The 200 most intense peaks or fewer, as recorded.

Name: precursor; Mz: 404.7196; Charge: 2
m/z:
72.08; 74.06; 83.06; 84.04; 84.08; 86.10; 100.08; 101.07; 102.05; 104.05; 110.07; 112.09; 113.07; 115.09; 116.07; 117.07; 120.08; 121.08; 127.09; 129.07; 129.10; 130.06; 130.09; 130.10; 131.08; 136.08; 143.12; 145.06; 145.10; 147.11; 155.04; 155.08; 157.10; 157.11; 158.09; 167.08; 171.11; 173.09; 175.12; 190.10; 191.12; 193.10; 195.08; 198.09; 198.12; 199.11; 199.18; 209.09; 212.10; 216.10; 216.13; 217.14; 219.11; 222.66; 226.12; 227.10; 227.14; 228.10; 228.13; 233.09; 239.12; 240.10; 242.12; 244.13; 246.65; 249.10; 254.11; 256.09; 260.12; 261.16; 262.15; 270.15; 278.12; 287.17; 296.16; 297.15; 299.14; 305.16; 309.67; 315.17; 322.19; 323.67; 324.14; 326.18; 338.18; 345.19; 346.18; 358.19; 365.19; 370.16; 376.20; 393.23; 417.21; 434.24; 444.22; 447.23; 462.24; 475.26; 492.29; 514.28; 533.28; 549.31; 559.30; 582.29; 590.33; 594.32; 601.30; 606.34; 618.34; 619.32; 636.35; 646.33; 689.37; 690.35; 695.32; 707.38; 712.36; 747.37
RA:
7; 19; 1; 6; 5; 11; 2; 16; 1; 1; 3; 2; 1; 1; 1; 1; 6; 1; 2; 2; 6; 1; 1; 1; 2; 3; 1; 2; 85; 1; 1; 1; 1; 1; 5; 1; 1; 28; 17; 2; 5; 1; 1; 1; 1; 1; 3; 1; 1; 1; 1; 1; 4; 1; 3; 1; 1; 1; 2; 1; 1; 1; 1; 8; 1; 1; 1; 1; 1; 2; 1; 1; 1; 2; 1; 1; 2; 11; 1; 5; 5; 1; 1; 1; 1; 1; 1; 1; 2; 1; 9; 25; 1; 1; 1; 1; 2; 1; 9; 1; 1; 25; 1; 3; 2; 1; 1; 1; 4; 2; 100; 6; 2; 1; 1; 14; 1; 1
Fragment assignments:
  636.35 y6
  145.10 a2
  173.09 b2
  549.31 y5
  393.23 y3
  74.06 a1
  175.12 y1
  707.38 y7
  305.16 y2-NH3
  492.29 y4
  376.20 y3-NH3
  244.13 int SGV
  72.08 imm V
  120.08 imm F
  129.10 int GV-CO
  191.12 int AF-CO
  315.17 int ASGV
  158.09 y1-NH3
  322.19 y2
  618.34 y6-H2O
  219.11 int AF
  226.12 int SGV-H2O
  689.37 y7-H2O
  619.32 y6-NH3
  228.13 int GVA
  145.06 int SG
  299.14 b4-H2O
  112.09 imm R-NH3
  198.09 int ASG-H2O
  246.65 y4²⁺
  475.26 y4-NH3
  345.19 y7-H2O²⁺
  260.12 b3
  216.10 int ASG
  117.07 int SG-CO
  157.10 int GV
  242.12 b3-H2O
  309.67 y6-H2O²⁺
  157.11 y1-H2O
  121.08 imm F+i
  143.12 int VA-CO
  171.11 int VA
  155.08 b2-H2O
Best match: TASGVAFR [very high, 99%]
Mods: none
Chemical formula: C35H57N11O11
Monoisotopic mass: 807.4239 Da
Mass error: +0.9 ppm
Explained intensity: 78%
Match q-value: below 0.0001
Protein: Thioredoxin domain-containing protein (TGME49_204480, S8F2N8)
Protein positions: 511-518
Taxon: Toxoplasma gondii
Order not shown by the fragments: none

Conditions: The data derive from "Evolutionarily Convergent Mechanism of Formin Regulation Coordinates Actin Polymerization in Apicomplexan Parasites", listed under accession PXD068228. The material is from Toxoplasma gondii ME49. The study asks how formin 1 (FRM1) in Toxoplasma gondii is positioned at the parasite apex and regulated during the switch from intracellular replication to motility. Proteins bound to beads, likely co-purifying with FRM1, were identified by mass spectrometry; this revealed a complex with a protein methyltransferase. Conditions of this sample: strain: ME49; extract: in-gel tryptic digest. Proteins were proteolysed with trypsin. Acquisition instrument: Orbitrap Eclipse.